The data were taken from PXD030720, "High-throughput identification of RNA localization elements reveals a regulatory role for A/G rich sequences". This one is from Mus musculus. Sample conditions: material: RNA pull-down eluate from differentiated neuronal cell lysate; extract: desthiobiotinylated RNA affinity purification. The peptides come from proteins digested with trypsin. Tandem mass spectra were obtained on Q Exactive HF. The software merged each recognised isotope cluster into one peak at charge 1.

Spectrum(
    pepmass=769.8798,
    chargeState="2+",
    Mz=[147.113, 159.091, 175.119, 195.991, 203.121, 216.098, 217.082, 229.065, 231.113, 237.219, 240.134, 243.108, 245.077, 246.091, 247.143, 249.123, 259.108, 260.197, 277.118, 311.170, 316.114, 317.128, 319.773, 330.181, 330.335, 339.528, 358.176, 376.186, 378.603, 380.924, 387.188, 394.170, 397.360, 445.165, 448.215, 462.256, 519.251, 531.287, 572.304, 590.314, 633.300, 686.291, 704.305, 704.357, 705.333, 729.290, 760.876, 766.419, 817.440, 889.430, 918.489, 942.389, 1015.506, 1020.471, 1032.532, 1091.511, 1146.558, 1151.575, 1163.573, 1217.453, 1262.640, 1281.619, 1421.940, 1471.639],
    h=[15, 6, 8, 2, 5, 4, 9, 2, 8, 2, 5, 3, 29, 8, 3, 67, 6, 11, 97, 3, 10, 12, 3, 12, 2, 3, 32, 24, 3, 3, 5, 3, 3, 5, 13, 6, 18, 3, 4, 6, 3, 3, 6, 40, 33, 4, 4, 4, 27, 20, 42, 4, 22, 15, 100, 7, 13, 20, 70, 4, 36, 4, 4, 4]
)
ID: EFVMNTINQSDIK
Reliability: very high, 99%
Calculated monoisotopic mass: 1537.7446 Da
Mass error: +0.3 ppm
Intensity explained: 67%
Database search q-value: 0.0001
Protein match: Pre-mRNA cleavage complex 2 protein Pcf11 (Pcf11, G3X9Z4)
Organism: Mus musculus
Neutral mass: 1537.745 Da
Order taken from the database: E1-F2, S10-D11
Labelled peaks: {"147.113": "y1", "216.098": "int NT", "243.108": "int NQ", "246.091": "int MN", "247.143": "int FV", "249.123": "a2", "259.108": "b2-H2O", "260.197": "y2", "277.118": "b2", "358.176": "b3-H2O", "376.186": "b3", "445.165": "int NQSD", "462.256": "y4", "572.304": "y5-H2O", "590.314": "y5", "704.305": "b6-H2O", "704.357": "y6", "760.876": "precursor-H2O++", "817.440": "y7", "918.489": "y8", "1015.506": "y9-NH3", "1032.532": "y9", "1163.573": "y10", "1262.640": "y11"}